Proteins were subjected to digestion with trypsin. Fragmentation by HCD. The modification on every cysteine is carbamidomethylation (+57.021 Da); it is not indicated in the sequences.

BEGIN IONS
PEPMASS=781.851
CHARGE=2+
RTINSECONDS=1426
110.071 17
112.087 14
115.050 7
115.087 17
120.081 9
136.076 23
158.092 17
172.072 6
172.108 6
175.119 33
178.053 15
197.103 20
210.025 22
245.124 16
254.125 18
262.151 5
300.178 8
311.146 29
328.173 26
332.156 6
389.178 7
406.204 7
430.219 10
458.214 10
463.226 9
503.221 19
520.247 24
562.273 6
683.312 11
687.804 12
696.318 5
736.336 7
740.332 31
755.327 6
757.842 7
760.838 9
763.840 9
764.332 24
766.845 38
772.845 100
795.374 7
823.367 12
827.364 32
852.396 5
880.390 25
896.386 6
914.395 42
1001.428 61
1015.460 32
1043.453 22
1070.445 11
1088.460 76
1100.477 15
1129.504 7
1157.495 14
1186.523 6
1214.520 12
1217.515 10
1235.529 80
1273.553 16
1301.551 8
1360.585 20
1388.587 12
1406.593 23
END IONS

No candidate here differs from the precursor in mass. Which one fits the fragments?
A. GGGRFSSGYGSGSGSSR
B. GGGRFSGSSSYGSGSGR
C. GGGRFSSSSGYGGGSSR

C (GGGRFSSSSGYGGGSSR). b and y ions that find a matching peak: 17 for A, 16 for B and 26 for C.

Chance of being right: 99%
Ion assignments: imm. R-NH3 (112.087); b_2 (115.050); imm. F (120.081); imm. Y (136.076); y_1-NH3 (158.092); b_3 (172.072); y_1 (175.119); y_2-NH3 (245.124); y_2 (262.151); a_4 (300.178); b_4-NH3 (311.146); b_4 (328.173); y_3-NH3 (332.156); y_4-NH3 (389.178); y_4 (406.204); b_5-NH3 (458.214); y_5 (463.226); y_6-NH3 (503.221); y_6 (520.247); b_6 (562.273); y_7 (683.312); y_14-NH3²⁺ (687.804); y_14²⁺ (696.318); b_8 (736.336); y_8 (740.332); precursor-H2O²⁺ (772.845); a_9 (795.374); b_9 (823.367); y_9 (827.364); a_10 (852.396); b_10 (880.390); y_10-H2O (896.386); y_10 (914.395); y_11 (1001.428); a_11 (1015.460); b_11 (1043.453); y_12-H2O (1070.445); y_12 (1088.460); b_12 (1100.477); a_13 (1129.504); b_13 (1157.495); a_14 (1186.523); b_14 (1214.520); y_13-H2O (1217.515); y_13 (1235.529); a_15 (1273.553); b_15 (1301.551); a_16 (1360.585); b_16 (1388.587)